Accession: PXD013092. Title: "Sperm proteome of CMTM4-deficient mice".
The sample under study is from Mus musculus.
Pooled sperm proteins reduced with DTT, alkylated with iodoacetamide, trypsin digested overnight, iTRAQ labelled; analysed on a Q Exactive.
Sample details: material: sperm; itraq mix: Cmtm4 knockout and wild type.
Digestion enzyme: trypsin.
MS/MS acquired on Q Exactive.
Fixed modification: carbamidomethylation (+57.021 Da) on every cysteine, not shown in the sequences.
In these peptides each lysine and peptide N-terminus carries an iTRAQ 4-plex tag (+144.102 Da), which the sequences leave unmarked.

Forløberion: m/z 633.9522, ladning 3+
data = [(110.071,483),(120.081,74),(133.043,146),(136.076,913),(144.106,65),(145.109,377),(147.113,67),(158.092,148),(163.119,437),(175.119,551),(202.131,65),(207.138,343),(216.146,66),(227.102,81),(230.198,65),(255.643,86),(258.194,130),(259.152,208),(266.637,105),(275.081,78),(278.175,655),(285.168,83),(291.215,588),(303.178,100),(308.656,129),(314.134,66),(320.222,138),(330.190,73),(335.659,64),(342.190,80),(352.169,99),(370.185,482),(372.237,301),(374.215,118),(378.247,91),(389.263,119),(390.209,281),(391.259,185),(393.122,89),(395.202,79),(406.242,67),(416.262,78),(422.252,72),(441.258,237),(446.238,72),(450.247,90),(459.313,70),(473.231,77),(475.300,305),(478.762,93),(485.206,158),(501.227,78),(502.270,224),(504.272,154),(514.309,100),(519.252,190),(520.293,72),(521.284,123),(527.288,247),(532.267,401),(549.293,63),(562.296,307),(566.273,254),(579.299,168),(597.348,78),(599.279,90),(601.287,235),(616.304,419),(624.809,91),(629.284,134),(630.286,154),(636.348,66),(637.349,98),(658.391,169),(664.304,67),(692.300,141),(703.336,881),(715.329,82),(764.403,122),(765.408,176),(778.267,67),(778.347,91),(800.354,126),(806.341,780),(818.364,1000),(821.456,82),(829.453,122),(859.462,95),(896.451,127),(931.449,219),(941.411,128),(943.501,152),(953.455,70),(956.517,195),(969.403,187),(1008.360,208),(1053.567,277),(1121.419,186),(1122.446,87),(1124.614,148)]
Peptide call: NLCCNYIDSPESQR (0.99)
Formula: C74[13C]3H122N23[15N]O28S2; Precursor mass error: -1.3 ppm; Explained intensity: 43%; Protein: Sperm head and tail associated protein (Nsun4, C4P6S0); Organism: Mus musculus; Residues whose order the peaks leave open: none
Labelled peaks:
y1+: 175.119
y2+: 303.178
y3+: 390.209
y4+: 519.252
y5+: 616.304
y5++: 308.656
y6+: 703.336
y6++: 352.169
y7+: 818.364
y8+: 931.449
b1+: 259.152
b2+: 372.237
b3+: 532.267
b4+: 692.300
b5+: 806.341
b6+: 969.403
y1-NH3+: 158.092
y2-H2O+: 285.168
y5-NH3+: 599.279
y7-H2O+: 800.354
a3+: 504.272
a4+: 664.304
a5+: 778.347
a6+: 941.411
internal-SPE: 314.134
Imm-C(cam): 133.043
Imm-Y: 136.076
tag ion: 145.109